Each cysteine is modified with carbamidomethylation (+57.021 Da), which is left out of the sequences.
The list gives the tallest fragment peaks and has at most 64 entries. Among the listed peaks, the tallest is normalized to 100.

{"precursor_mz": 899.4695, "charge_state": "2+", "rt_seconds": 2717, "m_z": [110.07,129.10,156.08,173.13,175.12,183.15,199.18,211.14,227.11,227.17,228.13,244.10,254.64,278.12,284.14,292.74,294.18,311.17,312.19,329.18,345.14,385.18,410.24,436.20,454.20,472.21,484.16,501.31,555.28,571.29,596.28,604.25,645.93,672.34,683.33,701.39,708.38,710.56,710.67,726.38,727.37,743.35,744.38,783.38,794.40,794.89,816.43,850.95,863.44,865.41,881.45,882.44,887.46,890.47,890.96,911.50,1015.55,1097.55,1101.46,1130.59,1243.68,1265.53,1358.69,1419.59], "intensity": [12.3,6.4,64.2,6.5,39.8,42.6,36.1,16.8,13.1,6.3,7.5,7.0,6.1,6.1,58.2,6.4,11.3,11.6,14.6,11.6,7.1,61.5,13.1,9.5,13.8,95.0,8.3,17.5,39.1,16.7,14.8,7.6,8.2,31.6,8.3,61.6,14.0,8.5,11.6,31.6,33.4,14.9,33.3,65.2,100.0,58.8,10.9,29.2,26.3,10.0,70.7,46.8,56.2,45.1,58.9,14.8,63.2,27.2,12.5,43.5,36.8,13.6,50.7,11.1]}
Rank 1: PLTQDLDKADAENIVR (confidence 0.99)
Modified residues: none; Elemental formula: C76H128N22O28; Matched intensity: 43%
Matched peaks: 175.12: y1, 501.31: y4, 701.39: y6, 816.43: y7, 887.46: y8, 1015.55: y9, 1358.69: y12, 794.40: y14 2+, 850.95: y15 2+, 211.14: b2, 312.19: b3, 555.28: b5, 783.38: b7, 911.50: b8, 1097.55: b10, 294.18: b3-H2O, 183.15: a2, 890.47: precursor-H2O 2+, 890.96: precursor-NH3 2+, 228.13: internal NI, 345.14: internal TQD

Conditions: Derived from Homo sapiens. Method used for fragmentation: HCD.